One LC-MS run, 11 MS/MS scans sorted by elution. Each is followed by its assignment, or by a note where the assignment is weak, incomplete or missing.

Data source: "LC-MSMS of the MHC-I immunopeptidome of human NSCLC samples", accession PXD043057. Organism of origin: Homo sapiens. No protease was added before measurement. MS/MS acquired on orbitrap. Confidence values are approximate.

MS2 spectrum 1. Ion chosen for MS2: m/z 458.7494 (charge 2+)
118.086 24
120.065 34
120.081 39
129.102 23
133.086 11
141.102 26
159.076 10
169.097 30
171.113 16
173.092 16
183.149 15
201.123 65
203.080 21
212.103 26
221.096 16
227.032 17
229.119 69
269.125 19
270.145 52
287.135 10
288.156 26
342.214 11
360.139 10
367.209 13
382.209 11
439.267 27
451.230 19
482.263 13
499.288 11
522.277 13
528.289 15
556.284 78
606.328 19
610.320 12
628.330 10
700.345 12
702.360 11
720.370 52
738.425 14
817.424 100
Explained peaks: 118.086: y1, 221.096: y2, 606.328: y6, 720.370: y7, 817.424: y8, 439.267: b4, 702.360: y7-H2O, 342.214: internal NKV
Putative peptide: VPNKVGTCV - 80% or VPNSAKVMA - 20%

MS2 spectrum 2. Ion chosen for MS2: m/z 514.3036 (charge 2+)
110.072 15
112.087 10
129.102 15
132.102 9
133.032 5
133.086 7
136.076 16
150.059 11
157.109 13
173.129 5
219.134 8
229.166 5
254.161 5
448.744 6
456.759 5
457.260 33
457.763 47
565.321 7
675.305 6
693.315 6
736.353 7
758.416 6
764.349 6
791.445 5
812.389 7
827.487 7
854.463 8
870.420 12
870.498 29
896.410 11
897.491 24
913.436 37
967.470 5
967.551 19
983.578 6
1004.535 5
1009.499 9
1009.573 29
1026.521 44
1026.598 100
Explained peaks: 132.102: y1, 219.134: y2, 254.161: b2, 854.463: y8-NH3, 565.321: b5-NH3, 112.087: Imm-R-NH3
Putative peptide: RPTARINSI - 60%

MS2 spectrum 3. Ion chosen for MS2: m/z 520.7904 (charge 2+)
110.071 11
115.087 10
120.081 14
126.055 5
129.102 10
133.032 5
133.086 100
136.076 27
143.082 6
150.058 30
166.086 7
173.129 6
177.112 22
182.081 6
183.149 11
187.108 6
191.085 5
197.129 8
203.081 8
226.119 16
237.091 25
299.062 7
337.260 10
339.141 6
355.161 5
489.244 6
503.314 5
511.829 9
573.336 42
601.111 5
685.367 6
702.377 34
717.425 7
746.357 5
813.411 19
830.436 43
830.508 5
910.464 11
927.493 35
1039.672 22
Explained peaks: 573.336: y5, 702.377: y6, 830.436: y7, 927.493: y8, 813.411: y7-NH3, 910.464: y8-NH3, 183.149: a2, 355.161: internal PQE
Putative peptide: LPQEPRTSL - 98%
Calculated monoisotopic mass: 1039.5662 Da
Order taken from the database: P5-L9

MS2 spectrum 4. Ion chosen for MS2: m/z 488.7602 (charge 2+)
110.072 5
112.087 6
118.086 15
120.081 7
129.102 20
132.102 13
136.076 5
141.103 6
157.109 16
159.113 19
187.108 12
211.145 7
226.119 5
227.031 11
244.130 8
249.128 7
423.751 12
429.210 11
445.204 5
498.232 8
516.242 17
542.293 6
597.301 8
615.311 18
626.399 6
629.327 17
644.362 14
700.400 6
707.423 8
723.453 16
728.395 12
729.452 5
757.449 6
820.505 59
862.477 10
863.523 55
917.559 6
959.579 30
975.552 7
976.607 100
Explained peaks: 118.086: y1, 249.128: y2, 187.108: b2, 615.311: b6, 728.395: b7, 597.301: b6-H2O, 159.113: a2, 700.400: a7
Putative peptide: VSNDKALMV - 80%

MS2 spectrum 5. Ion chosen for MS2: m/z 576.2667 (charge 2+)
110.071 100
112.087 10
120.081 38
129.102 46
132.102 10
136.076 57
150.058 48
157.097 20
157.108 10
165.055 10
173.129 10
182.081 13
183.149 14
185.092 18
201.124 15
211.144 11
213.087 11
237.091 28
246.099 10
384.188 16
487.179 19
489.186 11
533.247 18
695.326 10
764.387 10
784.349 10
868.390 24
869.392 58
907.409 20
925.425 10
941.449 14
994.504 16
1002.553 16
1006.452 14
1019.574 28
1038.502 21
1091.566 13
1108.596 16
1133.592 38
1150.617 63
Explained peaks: 150.058: y1, 237.091: y2, 185.092: b2, 784.349: b8-H2O, 157.097: a2
Putative peptide: SPISSDQSLSM - 75%

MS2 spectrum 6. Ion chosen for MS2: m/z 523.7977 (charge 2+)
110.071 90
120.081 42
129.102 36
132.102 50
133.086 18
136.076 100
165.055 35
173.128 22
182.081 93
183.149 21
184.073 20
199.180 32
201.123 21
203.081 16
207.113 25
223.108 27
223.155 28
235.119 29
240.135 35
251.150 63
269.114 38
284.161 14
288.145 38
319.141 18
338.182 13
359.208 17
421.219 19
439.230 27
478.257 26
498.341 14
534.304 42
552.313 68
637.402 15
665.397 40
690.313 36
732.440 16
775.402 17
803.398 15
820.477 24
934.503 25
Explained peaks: 182.081: y1, 269.114: y2, 251.150: b2, 338.182: b3, 439.230: b4, 552.313: b5, 665.397: b6, 421.219: b4-H2O, 534.304: b5-H2O, 223.155: a2, 637.402: a6, 173.128: internal LS-CO, 201.123: internal LS, 110.071: Imm-H, 136.076: Imm-Y
Putative peptide: HLSTLILSY - 98%
Calculated monoisotopic mass: 1045.5808 Da
Order taken from the database: H1-L2

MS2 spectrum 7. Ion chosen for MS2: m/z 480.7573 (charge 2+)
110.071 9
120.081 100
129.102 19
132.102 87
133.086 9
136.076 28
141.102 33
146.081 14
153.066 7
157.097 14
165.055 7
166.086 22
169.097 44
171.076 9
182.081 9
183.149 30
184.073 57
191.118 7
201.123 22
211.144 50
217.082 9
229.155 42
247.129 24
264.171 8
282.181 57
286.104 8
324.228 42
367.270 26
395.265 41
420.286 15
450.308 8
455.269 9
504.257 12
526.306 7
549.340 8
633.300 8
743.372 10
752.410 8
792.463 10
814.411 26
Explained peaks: 132.102: y1, 247.129: y2, 169.097: b2, 282.181: b3, 395.265: b4, 526.306: b5, 264.171: b3-H2O, 141.102: a2, 367.270: a4, 324.228: internal PLL, 455.269: internal PLLM
Putative peptide: APLLMSTDL - 95%
Calculated monoisotopic mass: 959.4998 Da
Order taken from the database: A1-P2, S6-T7

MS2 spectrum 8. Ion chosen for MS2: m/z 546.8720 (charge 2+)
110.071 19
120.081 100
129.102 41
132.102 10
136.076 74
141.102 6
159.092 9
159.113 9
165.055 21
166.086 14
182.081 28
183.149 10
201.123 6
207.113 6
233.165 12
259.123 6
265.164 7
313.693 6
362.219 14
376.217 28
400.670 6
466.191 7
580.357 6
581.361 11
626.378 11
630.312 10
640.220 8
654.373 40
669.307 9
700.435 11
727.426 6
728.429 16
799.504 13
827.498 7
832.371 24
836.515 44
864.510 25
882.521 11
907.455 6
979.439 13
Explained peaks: nothing assigned
Putative peptide: unknown

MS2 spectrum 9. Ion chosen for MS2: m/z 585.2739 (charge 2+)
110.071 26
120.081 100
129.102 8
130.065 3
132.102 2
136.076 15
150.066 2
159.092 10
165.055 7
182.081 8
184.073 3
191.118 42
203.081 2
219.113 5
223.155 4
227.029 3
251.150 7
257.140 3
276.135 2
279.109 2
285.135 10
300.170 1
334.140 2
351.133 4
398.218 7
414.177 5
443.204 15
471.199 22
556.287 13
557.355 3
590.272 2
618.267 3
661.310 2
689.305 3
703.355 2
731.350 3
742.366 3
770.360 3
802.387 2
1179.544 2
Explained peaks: 182.081: y1, 219.113: b2, 276.135: b3, 689.305: b6, 802.387: b7, 191.118: a2, 661.310: a6, 223.155: internal HL-CO, 251.150: internal HL, 257.140: internal FH-CO, 285.135: internal FH, 300.170: internal LW, 334.140: internal FGE, 398.218: internal FHL, 414.177: internal EFH, 471.199: internal GEFH, 110.071: Imm-H, 120.081: Imm-F, 136.076: Imm-Y, 159.092: Imm-W
Putative peptide: AFGEFHLWY - 85%
Calculated monoisotopic mass: 1168.5342 Da
Order taken from the database: A1-F2, E4-H6

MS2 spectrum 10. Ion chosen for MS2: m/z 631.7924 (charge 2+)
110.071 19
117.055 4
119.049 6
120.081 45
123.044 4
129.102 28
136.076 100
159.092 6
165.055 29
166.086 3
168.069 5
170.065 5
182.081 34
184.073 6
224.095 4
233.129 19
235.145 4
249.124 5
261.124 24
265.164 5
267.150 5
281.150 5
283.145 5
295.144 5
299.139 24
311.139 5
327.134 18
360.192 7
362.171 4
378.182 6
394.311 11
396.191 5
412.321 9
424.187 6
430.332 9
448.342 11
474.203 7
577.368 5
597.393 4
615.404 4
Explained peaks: 182.081: y1, 281.150: y2, 327.134: b2, 474.203: b3, 299.139: a2, 233.129: internal PY-CO, 249.124: internal FT, 261.124: internal PY, 267.150: internal FF-CO, 283.145: internal YF-CO, 295.144: internal FF, 311.139: internal YF, 360.192: internal PYV, 362.171: internal TPY, 378.182: internal FFT-H2O, 396.191: internal FFT, 120.081: Imm-F, 136.076: Imm-Y
Putative peptide: YYFFTPYVY - 70%

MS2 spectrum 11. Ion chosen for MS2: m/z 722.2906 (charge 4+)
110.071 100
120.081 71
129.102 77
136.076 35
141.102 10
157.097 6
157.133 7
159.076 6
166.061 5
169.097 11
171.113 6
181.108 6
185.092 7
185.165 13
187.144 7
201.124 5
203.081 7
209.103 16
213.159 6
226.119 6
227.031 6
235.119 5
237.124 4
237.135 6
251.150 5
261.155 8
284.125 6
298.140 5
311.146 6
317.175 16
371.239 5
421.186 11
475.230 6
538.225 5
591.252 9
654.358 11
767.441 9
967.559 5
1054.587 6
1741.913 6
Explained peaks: nothing assigned
Putative peptide: unidentified